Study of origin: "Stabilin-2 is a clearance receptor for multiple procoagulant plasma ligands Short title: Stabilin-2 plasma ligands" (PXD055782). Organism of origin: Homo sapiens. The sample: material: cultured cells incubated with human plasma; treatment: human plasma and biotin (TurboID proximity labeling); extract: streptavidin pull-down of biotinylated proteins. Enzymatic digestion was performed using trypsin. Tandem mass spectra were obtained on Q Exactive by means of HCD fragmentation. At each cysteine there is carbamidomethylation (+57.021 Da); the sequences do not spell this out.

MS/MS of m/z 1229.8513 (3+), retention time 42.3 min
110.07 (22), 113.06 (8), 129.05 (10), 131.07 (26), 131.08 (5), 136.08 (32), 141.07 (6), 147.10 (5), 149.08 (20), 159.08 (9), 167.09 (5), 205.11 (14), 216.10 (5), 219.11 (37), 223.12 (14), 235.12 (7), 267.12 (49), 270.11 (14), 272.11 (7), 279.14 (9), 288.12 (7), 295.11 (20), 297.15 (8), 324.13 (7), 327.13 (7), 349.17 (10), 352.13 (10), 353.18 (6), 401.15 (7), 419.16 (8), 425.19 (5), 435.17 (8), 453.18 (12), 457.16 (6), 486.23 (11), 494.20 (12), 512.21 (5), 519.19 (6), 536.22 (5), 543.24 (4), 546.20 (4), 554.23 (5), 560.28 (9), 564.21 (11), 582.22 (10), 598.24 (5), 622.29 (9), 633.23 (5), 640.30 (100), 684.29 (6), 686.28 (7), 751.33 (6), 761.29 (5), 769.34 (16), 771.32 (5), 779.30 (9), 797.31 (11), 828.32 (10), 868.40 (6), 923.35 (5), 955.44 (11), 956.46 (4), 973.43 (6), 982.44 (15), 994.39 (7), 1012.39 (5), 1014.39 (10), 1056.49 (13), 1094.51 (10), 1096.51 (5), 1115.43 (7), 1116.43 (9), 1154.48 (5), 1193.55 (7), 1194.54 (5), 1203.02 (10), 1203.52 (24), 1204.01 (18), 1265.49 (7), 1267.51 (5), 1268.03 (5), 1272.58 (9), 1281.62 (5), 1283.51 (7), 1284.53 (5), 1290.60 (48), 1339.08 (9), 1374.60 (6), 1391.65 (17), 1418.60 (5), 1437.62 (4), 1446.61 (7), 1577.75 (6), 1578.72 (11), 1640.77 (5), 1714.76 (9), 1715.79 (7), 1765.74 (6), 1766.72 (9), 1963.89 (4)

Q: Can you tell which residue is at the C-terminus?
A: Lysine (K).

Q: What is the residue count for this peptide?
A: Residues: 34.

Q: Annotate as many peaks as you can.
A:
mz,ion
110.07,imm H
131.08,GT-CO internal
136.08,imm Y
141.07,GT-H2O internal
159.08,GT internal
216.10,SQ internal
235.12,PH internal
267.12,a2
270.11,GTE-H2O internal
288.12,GTE internal
295.11,b2
324.13,a3
349.17,y3
352.13,b3
419.16,MGTE internal
425.19,HWT internal
435.17,b4-H2O
453.18,b4
457.16,PEDD internal
486.23,y4
494.20,PGHSD internal
543.24,y5
554.23,a5
564.21,b5-H2O
582.22,b5
622.29,y6-H2O
640.30,y6
751.33,y7-H2O
769.34,y7
779.30,b7-H2O
797.31,b7
868.40,y8
923.35,b9-H2O
955.44,y9
994.39,b10-H2O
1012.39,b10
1056.49,y10
1154.48,b12
1193.55,y11
1203.02,y21++
1203.52,y21++ 13C
1265.49,b13-H2O
1272.58,y12-H2O
1283.51,b13
1290.60,y12
1391.65,y13
1437.62,y27-NH3++
1577.75,y14
1714.76,y15

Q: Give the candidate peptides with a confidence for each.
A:
  YMGTESQGSAAAEPEDDSFHWTPHTSVEPGHSDK 99%

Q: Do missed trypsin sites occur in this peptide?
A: None.

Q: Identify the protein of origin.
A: Transport and Golgi organization protein 1 homolog (MIA3, Q5JRA6), residues 886 to 919.

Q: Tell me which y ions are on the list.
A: y3, y4, y5, y6, y7, y8, y9, y10, y11, y12, y13, y14, y15 and y21.

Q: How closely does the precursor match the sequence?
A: Error -4.6 ppm vs. calculated m/z 1229.8570.